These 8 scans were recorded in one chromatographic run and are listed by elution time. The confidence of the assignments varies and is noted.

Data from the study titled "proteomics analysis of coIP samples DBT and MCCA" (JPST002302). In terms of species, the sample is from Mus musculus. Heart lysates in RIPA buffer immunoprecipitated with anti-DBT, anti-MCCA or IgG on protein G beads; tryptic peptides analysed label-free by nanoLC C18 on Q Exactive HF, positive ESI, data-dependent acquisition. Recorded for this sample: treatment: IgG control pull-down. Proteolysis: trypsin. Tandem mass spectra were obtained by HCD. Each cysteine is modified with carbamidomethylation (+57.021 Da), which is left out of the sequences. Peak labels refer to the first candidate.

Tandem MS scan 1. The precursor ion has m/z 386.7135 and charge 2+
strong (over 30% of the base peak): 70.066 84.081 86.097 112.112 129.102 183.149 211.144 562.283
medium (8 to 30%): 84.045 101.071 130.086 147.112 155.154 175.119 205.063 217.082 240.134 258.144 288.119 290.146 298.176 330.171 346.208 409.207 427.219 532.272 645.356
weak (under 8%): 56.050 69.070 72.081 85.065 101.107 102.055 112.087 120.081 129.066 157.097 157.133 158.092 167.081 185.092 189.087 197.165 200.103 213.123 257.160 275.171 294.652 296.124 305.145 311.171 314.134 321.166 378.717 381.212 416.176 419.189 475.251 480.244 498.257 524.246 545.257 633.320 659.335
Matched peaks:
147.112: y1
275.171: y2
346.208: y3
475.251: y4
562.283: y5
633.320: y6
211.144: b2
298.176: b3
427.219: b4
498.257: b5
129.102: y1-H2O
130.086: y1-NH3
257.160: y2-H2O
258.144: y2-NH3
545.257: y5-NH3
409.207: b4-H2O
480.244: b5-H2O
112.112: a1
183.149: a2
189.087: int(SE-CO)
200.103: int(AQ)
217.082: int(SE)
288.119: int(ASE)
416.176: int(SEAQ)
84.045: imm(E-H2O)
84.081: imm(K-NH3)
86.097: imm(L/I)
101.071: imm(Q)
101.107: imm(K)
102.055: imm(E)
Possible identities:
1. [+26.0157]-IASEAQK 0.70
2. [+26.0157]-LASEAQK 0.10
Mass alone cannot separate the I and L versions.

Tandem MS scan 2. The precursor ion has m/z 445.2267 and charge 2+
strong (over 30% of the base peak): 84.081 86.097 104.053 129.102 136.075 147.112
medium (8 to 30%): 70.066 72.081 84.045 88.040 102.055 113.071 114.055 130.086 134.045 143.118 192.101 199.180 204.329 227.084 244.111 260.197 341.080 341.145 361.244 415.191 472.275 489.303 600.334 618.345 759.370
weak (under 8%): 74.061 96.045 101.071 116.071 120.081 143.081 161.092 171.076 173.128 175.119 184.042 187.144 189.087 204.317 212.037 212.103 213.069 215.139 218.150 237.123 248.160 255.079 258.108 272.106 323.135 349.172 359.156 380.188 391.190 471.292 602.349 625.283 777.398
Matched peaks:
147.112: y1
260.197: y2
361.244: y3
489.303: y4
618.345: y5
272.106: b2
129.102: y1-H2O
130.086: y1-NH3
471.292: y4-H2O
472.275: y4-NH3
600.334: y5-H2O
255.079: b2-NH3
113.071: a1
244.111: a2
187.144: int(TI-CO)
215.139: int(TI)
258.108: int(EQ)
341.145: int(EQT-H2O)
359.156: int(EQT)
74.061: imm(T)
84.045: imm(E-H2O)
84.081: imm(K-NH3)
86.097: imm(L/I)
101.071: imm(Q)
102.055: imm(E)
104.053: imm(M)
Possible identities:
1. [+26.0157]-NMEQTIK 0.80

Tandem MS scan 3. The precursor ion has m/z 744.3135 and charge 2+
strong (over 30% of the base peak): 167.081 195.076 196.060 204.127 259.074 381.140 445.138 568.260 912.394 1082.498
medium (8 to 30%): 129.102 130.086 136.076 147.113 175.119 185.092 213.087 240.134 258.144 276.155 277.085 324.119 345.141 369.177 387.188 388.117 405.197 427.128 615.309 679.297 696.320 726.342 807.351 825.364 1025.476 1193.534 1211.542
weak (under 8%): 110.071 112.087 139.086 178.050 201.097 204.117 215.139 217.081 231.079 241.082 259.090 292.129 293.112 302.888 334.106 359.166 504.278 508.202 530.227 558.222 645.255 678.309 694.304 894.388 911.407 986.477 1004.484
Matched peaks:
147.113: y1
276.155: y2
405.197: y3
568.260: y4
696.320: y5
825.364: y6
912.394: y7
1025.476: y8
1082.498: y9
1211.542: y10
277.085: b2
129.102: y1-H2O
130.086: y1-NH3
258.144: y2-H2O
387.188: y3-H2O
678.309: y5-H2O
679.297: y5-NH3
807.351: y6-H2O
894.388: y7-H2O
1193.534: y10-H2O
213.087: b2-CH4SO
259.074: b2-H2O
388.117: b3-H2O
445.138: b4-H2O
558.222: b5-H2O
645.255: b6-H2O
217.081: int(SQ[+0.9840])
241.082: int(EE-H2O)
259.090: int(EE)
292.129: int(QY)
293.112: int(YE)
334.106: int(M[+15.9949]EG)
345.141: int(SQ[+0.9840]Q)
508.202: int(SQ[+0.9840]QY)
136.076: imm(Y)
Possible identities:
1. EM[+15.9949]EGLSQ[+0.9840]QYEEK 0.99
Cleavages seen: 10 of 11
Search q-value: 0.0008

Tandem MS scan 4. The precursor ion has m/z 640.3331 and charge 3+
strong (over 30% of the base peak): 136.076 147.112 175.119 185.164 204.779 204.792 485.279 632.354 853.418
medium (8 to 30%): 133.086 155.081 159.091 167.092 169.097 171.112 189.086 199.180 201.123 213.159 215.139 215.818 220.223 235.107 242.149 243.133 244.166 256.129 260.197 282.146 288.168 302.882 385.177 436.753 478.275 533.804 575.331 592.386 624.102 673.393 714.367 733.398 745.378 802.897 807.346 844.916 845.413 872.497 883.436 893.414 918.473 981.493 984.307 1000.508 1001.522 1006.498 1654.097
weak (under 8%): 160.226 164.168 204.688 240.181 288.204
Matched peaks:
175.119: y1
478.275: y4
575.331: y5
288.168: y5++
632.354: y6
733.398: y7
1006.498: y9
745.378: y13++
802.897: y14++
853.418: y15++
213.159: b2
714.367: b6
844.916: y15-NH3++
981.493: b9-H2O
185.164: a2
256.129: int(TGP)
159.091: imm(W)
845.413: y15-NH3++ M+1
Possible identities:
1. LVTN[+0.9840]RETPSWTGPGFVR via the M+1 peak 0.90
Cleavages seen: 10 of 16

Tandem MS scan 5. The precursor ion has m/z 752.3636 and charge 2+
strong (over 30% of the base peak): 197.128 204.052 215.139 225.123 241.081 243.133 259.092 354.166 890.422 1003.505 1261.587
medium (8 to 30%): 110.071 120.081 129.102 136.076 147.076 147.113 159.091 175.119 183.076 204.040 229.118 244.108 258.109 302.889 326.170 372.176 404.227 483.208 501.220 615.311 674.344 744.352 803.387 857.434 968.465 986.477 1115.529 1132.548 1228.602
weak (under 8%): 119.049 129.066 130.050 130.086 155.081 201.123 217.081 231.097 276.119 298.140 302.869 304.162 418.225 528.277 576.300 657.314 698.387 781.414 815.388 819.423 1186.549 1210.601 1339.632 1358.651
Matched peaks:
147.076: y2
276.119: y3
674.344: y6
803.387: y7
890.422: y8
1003.505: y9
1132.548: y10
1261.587: y11
243.133: b2
372.176: b3
501.220: b4
986.477: b8
1228.602: b10
129.066: y2-H2O
258.109: y3-H2O
657.314: y6-NH3
1115.529: y10-NH3
225.123: b2-H2O
354.166: b3-H2O
483.208: b4-H2O
968.465: b8-H2O
1210.601: b10-H2O
1339.632: b11-H2O
215.139: a2
201.123: int(LS)
217.081: int(SE)
231.097: int(EE-CO)
241.081: int(EE-H2O)
259.092: int(EE)
528.277: int(ERLE)
Possible identities:
1. ELEELSERLEEAG 0.50
2. ELEEISERLEEAG 0.50
Mass alone cannot separate the I and L versions.

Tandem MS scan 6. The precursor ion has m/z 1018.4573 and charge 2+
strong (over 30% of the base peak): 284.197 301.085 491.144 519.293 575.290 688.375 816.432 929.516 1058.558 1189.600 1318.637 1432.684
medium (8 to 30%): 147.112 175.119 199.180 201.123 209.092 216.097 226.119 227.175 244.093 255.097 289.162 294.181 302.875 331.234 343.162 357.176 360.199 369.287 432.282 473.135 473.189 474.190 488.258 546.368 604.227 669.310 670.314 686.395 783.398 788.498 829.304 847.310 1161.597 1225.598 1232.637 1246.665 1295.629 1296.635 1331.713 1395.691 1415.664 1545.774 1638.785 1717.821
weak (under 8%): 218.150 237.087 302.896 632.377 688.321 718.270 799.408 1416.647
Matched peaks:
175.119: y1
289.162: y2
360.199: y3
488.258: y4
575.290: y5
688.375: y6
816.432: y7
929.516: y8
1058.558: y9
1189.600: y10
1318.637: y11
1432.684: y12
1545.774: y13
1717.821: y15
491.144: b4
604.227: b5
718.270: b6
847.310: b7
799.408: y7-NH3
1415.664: y12-NH3
255.097: b2-CH4SO
301.085: b2-H2O
473.135: b4-H2O
829.304: b7-H2O
201.123: int(LS)
216.097: int(SQ)
244.093: int(NE)
343.162: int(DLN)
357.176: int(LNE)
Possible identities:
1. [+42.0106]-M[+15.9949]EGDLNEMEIQLSQANR 0.70

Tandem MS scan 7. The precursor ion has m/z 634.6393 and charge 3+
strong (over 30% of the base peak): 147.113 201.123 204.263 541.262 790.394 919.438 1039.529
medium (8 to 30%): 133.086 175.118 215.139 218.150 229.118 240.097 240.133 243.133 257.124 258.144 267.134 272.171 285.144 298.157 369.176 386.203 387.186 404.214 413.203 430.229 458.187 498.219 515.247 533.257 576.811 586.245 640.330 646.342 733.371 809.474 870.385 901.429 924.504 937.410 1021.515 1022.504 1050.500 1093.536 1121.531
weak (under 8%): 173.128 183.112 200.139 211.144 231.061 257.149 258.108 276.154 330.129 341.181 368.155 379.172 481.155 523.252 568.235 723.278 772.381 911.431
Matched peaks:
147.113: y1
276.154: y2
404.214: y3
533.257: y4
267.134: y4++
646.342: y5
733.371: y6
790.394: y7
919.438: y8
285.144: b2
413.203: b3
541.262: b4
640.330: b5
870.385: b7
258.144: y2-H2O
386.203: y3-H2O
387.186: y3-NH3
515.247: y4-H2O
772.381: y7-H2O
901.429: y8-H2O
523.252: b4-H2O
257.149: a2
173.128: int(SL-CO)
183.112: int(SL-H2O)
201.123: int(SL)
215.139: int(LE-CO)
229.118: int(DL)
231.061: int(DD)
240.097: int(EQ-H2O)
243.133: int(LE)
257.124: int(QQ)
258.108: int(EQ)
330.129: int(VDD)
458.187: int(QVDD)
Possible identities:
1. [+42.0106]-LEQQVDDLEGSLEQEK 0.85
Cleavages seen: 13 of 15
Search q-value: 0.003

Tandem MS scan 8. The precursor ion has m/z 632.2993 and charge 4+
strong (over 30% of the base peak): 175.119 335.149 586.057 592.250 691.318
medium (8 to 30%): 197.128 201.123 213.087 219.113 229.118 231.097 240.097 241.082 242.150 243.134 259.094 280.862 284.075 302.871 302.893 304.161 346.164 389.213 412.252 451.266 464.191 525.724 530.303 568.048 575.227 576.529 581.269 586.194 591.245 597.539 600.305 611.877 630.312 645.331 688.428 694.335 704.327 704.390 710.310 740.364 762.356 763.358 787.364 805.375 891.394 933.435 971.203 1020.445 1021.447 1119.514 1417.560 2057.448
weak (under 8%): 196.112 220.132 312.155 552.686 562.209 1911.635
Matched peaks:
175.119: y1
335.149: y2
464.191: y3
592.250: y4
691.318: y5
346.164: y5++
762.356: y6
891.394: y7
1020.445: y8
1119.514: y9
591.245: b5
704.327: b6
805.375: b7
933.435: b8
575.227: y4-NH3
787.364: b7-H2O
763.358: y6 M+1
1021.447: y8 M+1
Possible identities:
1. KMESDLTQLQTEVEEAVQECR via the M+3 peak 0.95
Cleavages seen: 13 of 20